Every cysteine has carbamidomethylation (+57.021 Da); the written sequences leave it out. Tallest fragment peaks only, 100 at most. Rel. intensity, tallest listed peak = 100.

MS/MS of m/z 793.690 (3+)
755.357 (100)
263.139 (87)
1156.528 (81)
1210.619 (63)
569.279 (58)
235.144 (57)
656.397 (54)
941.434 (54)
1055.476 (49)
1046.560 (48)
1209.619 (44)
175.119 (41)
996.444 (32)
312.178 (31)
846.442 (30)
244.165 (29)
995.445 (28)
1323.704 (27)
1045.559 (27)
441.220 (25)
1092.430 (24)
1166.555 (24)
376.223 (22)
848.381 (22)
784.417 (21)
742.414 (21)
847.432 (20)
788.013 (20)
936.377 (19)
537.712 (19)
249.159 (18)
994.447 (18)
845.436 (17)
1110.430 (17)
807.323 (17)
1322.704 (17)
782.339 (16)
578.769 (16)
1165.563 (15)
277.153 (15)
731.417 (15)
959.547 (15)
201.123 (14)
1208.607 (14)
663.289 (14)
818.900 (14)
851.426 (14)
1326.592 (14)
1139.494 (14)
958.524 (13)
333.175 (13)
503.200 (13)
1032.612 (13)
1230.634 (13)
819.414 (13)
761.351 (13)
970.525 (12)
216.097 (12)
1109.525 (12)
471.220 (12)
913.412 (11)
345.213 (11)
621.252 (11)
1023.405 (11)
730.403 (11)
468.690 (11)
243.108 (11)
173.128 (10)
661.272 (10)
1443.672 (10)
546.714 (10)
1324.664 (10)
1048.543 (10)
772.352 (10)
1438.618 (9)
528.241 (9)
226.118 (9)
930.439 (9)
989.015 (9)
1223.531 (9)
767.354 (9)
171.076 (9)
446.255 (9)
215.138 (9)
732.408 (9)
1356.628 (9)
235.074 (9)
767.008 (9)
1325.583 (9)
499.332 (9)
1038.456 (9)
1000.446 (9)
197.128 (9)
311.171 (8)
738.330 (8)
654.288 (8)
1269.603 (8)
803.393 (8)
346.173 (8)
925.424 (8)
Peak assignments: b2-CH4SO 171.076, y1 175.119, b2 235.074, y2 312.178, y3 441.220, b7++ 468.690, y6++ 471.220, b8-H2O++ 503.200, y7++ 528.241, b9-H2O++ 546.714, y4 569.279, y8++ 578.769, b5 621.252, y5-NH3 738.330, y5 755.357, parent-CH4SO+++ 772.352, parent-NH3+++ 788.013, b6 807.323, b7 936.377, y6 941.434, b8 1023.405, y7-NH3 1038.456, y7 1055.476, b9-H2O 1092.430, b9 1110.430, y8-NH3 1139.494, y8 1156.528, b10 1223.531, y9 1269.603, y10 1356.628, b12 1438.618, y11 1443.672
Suggested sequence: M(ox)SKEEWESSITNWWQEHR [firm]
Modifications: oxidation on M1
Elemental formula: C104H147N29O34S
Matched intensity: 37%
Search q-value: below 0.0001
Probably mixed in: VYIYSLDGTNLTPK, charge 2, m/z 792.42; its peaks: y2 244.165, b2 263.139, y3 345.213, b3 376.223, y7 730.403, y8 845.436, y9 958.524, y11 1208.607

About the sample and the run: Organism(s): Nasonia vitripennis. Enzymatic digestion was performed using trypsin. Measurements were performed with Q Exactive HF as the instrument.